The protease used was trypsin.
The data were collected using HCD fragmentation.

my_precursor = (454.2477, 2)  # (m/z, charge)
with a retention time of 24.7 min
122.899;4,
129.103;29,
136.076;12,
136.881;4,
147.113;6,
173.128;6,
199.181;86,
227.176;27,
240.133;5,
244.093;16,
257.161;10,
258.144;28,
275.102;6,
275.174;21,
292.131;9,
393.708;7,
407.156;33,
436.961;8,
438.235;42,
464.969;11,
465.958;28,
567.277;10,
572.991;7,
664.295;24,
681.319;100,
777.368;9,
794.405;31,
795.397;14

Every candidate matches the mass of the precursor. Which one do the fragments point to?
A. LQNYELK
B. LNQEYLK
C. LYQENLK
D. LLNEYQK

D, peptide LLNEYQK.

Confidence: 99%
Matched peaks: 147.113 is y1 | 275.174 is y2 | 438.235 is y3 | 567.277 is y4 | 681.319 is y5 | 794.405 is y6 | 227.176 is b2 | 129.103 is y1-H2O | 257.161 is y2-H2O | 258.144 is y2-NH3 | 664.295 is y5-NH3 | 199.181 is a2 | 244.093 is int NE | 292.131 is int YQ | 407.156 is int NEY | 136.076 is Imm-Y